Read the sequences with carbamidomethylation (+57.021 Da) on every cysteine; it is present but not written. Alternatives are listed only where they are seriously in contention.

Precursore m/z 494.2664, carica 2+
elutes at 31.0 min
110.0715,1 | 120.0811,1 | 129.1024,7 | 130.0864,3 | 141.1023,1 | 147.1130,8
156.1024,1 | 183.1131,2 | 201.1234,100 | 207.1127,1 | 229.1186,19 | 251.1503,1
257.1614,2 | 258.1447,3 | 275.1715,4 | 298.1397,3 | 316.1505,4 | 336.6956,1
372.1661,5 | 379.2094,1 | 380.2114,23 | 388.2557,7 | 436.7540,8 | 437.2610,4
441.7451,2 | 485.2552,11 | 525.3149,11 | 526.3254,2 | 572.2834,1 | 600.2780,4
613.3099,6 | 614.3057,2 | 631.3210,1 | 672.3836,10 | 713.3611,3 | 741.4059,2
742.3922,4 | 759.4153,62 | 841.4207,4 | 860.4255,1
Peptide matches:
- DISFHLQK (0.99)
Modifications: none; Chemical formula: C45H70N12O13; Theoretical neutral mass: 986.5185 Da; Error: -0.3 ppm; Share of listed intensity explained: 90%; Bonds covered: 7 of 7; Observed mass: 986.518 Da; Order not shown by the fragments: none
Annotation: y1+ 147.1130 | y2+ 275.1715 | y3+ 388.2557 | y4+ 525.3149 | y5+ 672.3836 | y5++ 336.6956 | y6+ 759.4153 | y6++ 380.2114 | y7++ 436.7540 | b2+ 229.1186 | b3+ 316.1505 | b5+ 600.2780 | b6+ 713.3611 | b7+ 841.4207 | y1-H2O+ 129.1024 | y1-NH3+ 130.0864 | y2-H2O+ 257.1614 | y2-NH3+ 258.1447 | y6-H2O+ 741.4059 | y6-NH3+ 742.3922 | b3-H2O+ 298.1397 | a2+ 201.1234 | a5+ 572.2834 | internal-HL 251.1503 | internal-SFH 372.1661 | internal-HLQ 379.2094 | immonium H 110.0715 | immonium F 120.0811

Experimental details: Sample details: run type: standard. Fragmented using HCD. Sample: chemically synthesised peptides.